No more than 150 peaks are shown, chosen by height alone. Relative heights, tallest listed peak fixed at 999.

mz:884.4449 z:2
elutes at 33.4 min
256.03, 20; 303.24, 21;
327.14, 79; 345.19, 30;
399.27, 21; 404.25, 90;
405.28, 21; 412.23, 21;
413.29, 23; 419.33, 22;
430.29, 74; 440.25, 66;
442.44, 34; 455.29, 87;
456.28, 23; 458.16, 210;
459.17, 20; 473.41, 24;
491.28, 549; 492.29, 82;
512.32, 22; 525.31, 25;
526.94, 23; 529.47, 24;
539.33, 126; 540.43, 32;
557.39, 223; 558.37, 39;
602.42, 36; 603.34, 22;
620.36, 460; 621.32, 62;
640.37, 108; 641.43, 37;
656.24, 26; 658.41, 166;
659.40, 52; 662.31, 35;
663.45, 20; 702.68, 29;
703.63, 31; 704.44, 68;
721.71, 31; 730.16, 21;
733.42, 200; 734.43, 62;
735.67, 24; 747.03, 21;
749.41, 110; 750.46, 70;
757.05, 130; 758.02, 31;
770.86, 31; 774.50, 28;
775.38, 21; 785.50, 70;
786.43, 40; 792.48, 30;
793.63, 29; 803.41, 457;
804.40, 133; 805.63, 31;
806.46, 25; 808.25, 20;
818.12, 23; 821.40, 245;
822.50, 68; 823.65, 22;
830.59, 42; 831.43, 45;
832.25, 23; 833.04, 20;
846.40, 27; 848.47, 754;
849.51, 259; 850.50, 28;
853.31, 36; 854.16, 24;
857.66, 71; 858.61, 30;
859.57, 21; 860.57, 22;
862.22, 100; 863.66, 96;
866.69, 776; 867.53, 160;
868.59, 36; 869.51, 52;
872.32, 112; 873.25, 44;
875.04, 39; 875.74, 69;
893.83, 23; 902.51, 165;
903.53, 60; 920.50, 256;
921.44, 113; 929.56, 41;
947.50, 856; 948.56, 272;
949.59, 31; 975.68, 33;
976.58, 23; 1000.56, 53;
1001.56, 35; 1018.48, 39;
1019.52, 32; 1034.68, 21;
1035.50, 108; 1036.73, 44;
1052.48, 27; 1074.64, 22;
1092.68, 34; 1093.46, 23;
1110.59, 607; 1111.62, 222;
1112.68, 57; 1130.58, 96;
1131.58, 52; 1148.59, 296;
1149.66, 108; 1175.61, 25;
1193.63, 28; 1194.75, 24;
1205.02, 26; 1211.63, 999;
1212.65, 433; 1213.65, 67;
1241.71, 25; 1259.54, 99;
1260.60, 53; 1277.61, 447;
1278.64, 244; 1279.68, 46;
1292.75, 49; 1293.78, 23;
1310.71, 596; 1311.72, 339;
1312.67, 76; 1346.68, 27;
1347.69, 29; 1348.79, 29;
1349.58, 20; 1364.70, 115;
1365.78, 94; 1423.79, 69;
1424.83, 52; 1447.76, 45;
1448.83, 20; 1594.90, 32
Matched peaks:
- 303.24: y2
- 404.25: y3
- 491.28: y4
- 620.36: y5
- 733.42: y6
- 848.47: y7
- 947.50: y8
- 1110.59: y9
- 1211.63: y10
- 1310.71: y11
- 1423.79: y12
- 345.19: b4
- 458.16: b5
- 557.39: b6
- 658.41: b7
- 821.40: b8
- 920.50: b9
- 1035.50: b10
- 1148.59: b11
- 1277.61: b12
- 1364.70: b13
- 831.43: y7-NH3
- 929.56: y8-H2O
- 1193.63: y10-H2O
- 1292.75: y11-H2O
- 256.03: b3-H2O
- 327.14: b4-H2O
- 440.25: b5-H2O
- 539.33: b6-H2O
- 640.37: b7-H2O
- 803.41: b8-H2O
- 902.51: b9-H2O
- 1130.58: b11-H2O
- 1346.68: b13-H2O
- 1447.76: b14-H2O
- 430.29: a5
- 405.28: y3 M+1
- 459.17: b5 M+1
- 492.29: y4 M+1
- 540.43: b6-H2O M+1
- 558.37: b6 M+1
- 621.32: y5 M+1
- 641.43: b7-H2O M+1
- 659.40: b7 M+1
- 734.43: y6 M+1
- 804.40: b8-H2O M+1
- 822.50: b8 M+1
- 832.25: y7-NH3 M+1
- 849.51: y7 M+1
- 903.53: b9-H2O M+1
- 921.44: b9 M+1
- 948.56: y8 M+1
- 1111.62: y9 M+1
- 1131.58: b11-H2O M+1
- 1149.66: b11 M+1
- 1194.75: y10-H2O M+1
- 1212.65: y10 M+1
- 1278.64: b12 M+1
- 1293.78: y11-H2O M+1
- 1311.72: y11 M+1
- 1365.78: b13 M+1
- 1424.83: y12 M+1
- 1448.83: b14-H2O M+1
Call: DGTAIVTYVDIESTQR [very high, 99%]
Mods: none
Theoretical neutral mass: 1766.8687 Da
Precursor error: +3.7 ppm
Matched intensity: 73%
Cleavages seen: 11 of 15
Source protein: Zinc metalloprotease Rip1 (rip1, P9WHS3)
Protein positions: 202-217
Species: Mycobacterium tuberculosis
Residues whose order the peaks leave open: D1-A4, Q15-R16

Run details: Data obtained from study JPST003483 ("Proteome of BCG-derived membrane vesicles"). The material is from Mycobacterium tuberculosis variant bovis BCG. Sample conditions: strain: BCG; material: membrane vesicles; extract: SDS-PAGE in-gel tryptic digest. The sample was digested using trypsin. For these measurements the instrument was LTQ Orbitrap Velos Pro. Fragment masses are of low resolution, good to about 0.5 m/z.